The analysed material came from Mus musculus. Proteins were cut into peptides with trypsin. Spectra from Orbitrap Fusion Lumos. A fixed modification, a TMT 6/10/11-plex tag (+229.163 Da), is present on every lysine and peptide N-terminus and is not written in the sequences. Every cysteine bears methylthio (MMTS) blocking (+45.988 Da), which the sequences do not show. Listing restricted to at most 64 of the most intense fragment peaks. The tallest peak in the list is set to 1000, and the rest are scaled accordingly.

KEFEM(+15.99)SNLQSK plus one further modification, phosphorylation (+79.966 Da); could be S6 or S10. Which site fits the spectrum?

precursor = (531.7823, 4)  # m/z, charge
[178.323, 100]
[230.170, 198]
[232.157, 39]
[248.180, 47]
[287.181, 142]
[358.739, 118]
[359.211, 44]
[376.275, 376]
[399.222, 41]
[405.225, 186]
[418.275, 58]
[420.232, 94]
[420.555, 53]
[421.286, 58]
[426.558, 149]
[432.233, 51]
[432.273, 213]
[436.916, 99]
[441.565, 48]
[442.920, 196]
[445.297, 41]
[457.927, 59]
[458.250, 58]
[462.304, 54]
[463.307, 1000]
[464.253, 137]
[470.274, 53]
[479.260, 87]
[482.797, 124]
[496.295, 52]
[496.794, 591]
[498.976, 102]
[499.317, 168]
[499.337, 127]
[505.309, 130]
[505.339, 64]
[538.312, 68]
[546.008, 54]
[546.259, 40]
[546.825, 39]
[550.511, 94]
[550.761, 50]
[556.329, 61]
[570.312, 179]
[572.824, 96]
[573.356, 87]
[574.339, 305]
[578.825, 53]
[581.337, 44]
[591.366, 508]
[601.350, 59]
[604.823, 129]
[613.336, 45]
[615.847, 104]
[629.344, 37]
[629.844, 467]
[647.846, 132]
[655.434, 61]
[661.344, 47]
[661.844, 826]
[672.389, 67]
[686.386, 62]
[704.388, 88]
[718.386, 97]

S6 is the modified position, so the peptide reads KEFEM(+15.99)S(+79.97)NLQSK. Modification at S6 explains y2++ at 232.157, y2 at 463.307 and y3 at 591.366; modification at S10 does not.

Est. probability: 0.99
Fragment matches:
463.307: y2
661.844: b7-H3PO4++
496.794: b4++
591.366: y3
376.275: y1
574.339: y3-NH3
432.273: b3++
230.170: intact tag
570.312: b5++
287.181: y3-H2O++
604.823: b6-H3PO4++
358.739: b2++
718.386: b8-H3PO4++
573.356: y3-H2O
445.297: y2-H2O
232.157: y2++